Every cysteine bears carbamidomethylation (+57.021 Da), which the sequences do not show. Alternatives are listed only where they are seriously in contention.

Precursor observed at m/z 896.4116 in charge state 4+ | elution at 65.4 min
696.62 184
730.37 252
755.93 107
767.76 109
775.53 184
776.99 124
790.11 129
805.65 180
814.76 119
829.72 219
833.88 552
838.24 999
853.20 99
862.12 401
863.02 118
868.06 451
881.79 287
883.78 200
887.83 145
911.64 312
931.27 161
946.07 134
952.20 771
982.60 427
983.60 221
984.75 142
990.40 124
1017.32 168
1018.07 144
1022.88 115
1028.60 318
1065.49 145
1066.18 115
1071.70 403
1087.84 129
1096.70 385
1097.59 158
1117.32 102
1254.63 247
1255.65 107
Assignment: AYHENN(deam)GEGHRDEVIVPDSAHGTNPASASFAGFK (0.70) / AYHEN(deam)NGEGHRDEVIVPDSAHGTNPASASFAGFK (0.10)
Positional isomers that this scan does not fully resolve.
Precursor neutral mass: 3581.617 Da
Fragment matches (best match):
y14++: 696.62
b6: 730.37
b13++: 755.93
y16++: 775.53
b14++: 805.65
b15++: 862.12
b24+++: 868.06
y18++: 881.79
b16++: 911.64
y19++: 931.27
y28+++: 952.20
y10: 982.60
y10 isotope: 983.60
y29+++: 990.40
y11 or b20++: 1096.70
y13: 1254.63
y13 isotope: 1255.65

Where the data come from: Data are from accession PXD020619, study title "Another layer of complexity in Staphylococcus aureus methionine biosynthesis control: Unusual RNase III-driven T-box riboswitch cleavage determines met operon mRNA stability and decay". Origin (species): Staphylococcus aureus subsp. aureus str. Newman. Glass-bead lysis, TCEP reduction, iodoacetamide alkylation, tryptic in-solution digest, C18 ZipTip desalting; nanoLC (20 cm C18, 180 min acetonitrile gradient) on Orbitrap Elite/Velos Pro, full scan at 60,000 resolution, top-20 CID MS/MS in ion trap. Sample conditions: strain: Newman; material: cells; medium: chemically defined medium without methionine; treatment: methionine addition after methionine deprivation; dose: 10 mM methionine; time: 240 min after methionine addition; method: Orbitrap Elite, label-free. Protein digestion was performed with trypsin. The data were collected using CID fragmentation. Fragment m/z values are accurate only to about 0.5.